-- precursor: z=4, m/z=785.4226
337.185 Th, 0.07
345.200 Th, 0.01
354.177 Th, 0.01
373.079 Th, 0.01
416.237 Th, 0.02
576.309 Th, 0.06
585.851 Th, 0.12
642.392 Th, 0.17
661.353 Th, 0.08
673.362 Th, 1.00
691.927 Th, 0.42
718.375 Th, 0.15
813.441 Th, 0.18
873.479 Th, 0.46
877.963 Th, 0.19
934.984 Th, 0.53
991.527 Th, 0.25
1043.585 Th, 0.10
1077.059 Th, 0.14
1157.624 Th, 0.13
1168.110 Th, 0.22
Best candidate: [TMT6plex]-DAPSVNK[TMT6plex]LVY[Phospho]ENINGLSIPSASGVR (confident, 99%)
Elemental formula: C129[13C]8H227N34[15N]2O45P | Matched intensity: 94% | Species: Homo sapiens | Order not shown by the fragments: P3-N6, Y10-E11, S17-I18, S20-R25
Explained peaks:
y7++ 337.185
b1 345.200
int Y[Phospho]E 373.079
b2 416.237
y6 576.309
b7++ 585.851
b8++ 642.392
y7 673.362
b9++ 691.927
b6 813.441
y9 873.479
b11++ 877.963
b12++ 934.984
b13++ 991.527
y11 1043.585
b15++ 1077.059
y12 1157.624
b17-H2O++ 1168.110

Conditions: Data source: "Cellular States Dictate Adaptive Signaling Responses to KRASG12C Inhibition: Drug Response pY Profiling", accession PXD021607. Material from Homo sapiens was analysed. Experimental condition: material: KRAS G12C lung cancer cell lines; genotype: KRAS G12C; extract: phosphotyrosine peptide enrichment (anti-pY-1000 and IMAC). Protease used: trypsin. The experiment used Q Exactive as its mass spectrometer.